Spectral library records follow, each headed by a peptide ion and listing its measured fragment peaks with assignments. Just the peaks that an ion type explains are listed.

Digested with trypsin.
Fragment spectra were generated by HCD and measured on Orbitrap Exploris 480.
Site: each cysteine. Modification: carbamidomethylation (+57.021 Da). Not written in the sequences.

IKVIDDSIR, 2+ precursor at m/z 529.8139
101.11: 1 immonium K; 173.13: 3 internal SI-CO; 175.12: 8 y1; 201.12: 1 internal SI; 225.16: 2 b2-NH3; 228.17: 2 internal KV; 242.19: 20 b2; 323.24: 3 b3-H2O; 341.25: 12 b3; 375.24: 8 y3;
464.76: 3 y8-NH3(2+); 473.27: 26 y8(2+); 490.26: 10 y4; 605.29: 16 y5; 718.37: 47 y6; 800.42: 2 y7-NH3; 817.44: 100 y7; 945.53: 6 y8
Assignment confidence: very high, 99%

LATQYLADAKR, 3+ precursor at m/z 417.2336
101.07: 19 immonium Q; 136.08: 40 immonium Y; 157.13: 68 a2; 175.12: 40 y1; 185.13: 44 b2; 187.63: 32 y3(2+); 374.25: 31 y3; 393.18: 18 internal TQY; 411.23: 9 p-H2O(3+); 464.21: 9 internal ATQY;
473.76: 25 y8-H2O(2+); 474.25: 36 y8-NH3(2+); 482.76: 12 y8(2+); 489.28: 36 y4; 533.29: 31 y9(2+); 559.29: 11 b5-H2O; 559.80: 25 y10-H2O(2+); 560.31: 100 y5; 568.81: 21 y10(2+); 656.38: 24 y6-NH3;
673.40: 64 y6; 836.46: 96 y7; 964.53: 12 y8
Assignment confidence: very high, 99%

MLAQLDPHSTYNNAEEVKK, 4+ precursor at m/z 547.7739
101.07: 10 immonium Q; 102.05: 8 immonium E; 104.05: 45 immonium M; 110.07: 11 immonium H; 129.10: 36 y1-H2O; 130.09: 7 y1-NH3; 136.08: 38 immonium Y; 147.11: 15 y1; 157.13: 10 internal LA-CO; 185.13: 8 internal LA;
200.10: 38 internal AQ; 217.14: 100 a2; 235.12: 17 internal PH; 245.13: 29 b2; 275.21: 11 y2; 313.19: 9 internal LAQ; 316.17: 7 b3; 374.28: 6 y3; 428.22: 6 y11(3+); 466.24: 8 y8(2+);
503.32: 10 y4; 506.25: 12 y13(3+); 539.27: 5 y9-NH3(2+); 632.36: 25 y5; 641.82: 5 y11(2+); 672.34: 5 b6; 700.30: 7 internal PHSTYN; 703.40: 12 y6; 710.35: 10 y12(2+); 749.87: 8 y13-H2O(2+);
750.36: 15 y13-NH3(2+); 758.87: 52 y13(2+); 816.39: 8 y14(2+); 817.43: 8 y7; 864.42: 5 y15-NH3(2+); 872.93: 19 y15(2+); 928.44: 13 y16-NH3(2+); 931.49: 6 y8; 972.47: 5 y17(2+); 1282.62: 9 y11
Assignment confidence: very high, 99%